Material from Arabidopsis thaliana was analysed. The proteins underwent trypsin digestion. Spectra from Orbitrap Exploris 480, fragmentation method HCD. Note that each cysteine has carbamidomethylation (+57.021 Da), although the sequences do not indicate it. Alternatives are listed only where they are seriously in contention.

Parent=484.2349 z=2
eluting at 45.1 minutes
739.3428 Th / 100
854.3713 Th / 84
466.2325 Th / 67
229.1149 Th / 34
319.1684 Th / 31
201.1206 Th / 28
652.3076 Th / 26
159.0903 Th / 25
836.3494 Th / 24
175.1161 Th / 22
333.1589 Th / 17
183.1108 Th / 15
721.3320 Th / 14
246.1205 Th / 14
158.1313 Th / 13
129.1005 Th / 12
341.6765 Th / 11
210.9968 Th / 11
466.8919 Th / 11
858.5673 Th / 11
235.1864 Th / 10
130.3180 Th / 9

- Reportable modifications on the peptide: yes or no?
  No modifications to list.

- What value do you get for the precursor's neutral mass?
  (m/z − 1.00728) × 2 = 966.455 Da.

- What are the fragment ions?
  Imm-W 159.0903
y_1 175.1161
a_2 201.1206
b_2 229.1149
y_3 319.1684
y_4 466.2325
y_5 652.3076
y_6-H2O 721.3320
y_6 739.3428
y_7-H2O 836.3494
y_7 854.3713

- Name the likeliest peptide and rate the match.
    IDSWFGSR [99%]

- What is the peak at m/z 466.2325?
  The ion y_4 gives the peak at m/z 466.2325; it corresponds to the last 4 residues (FGSR), charge 1+.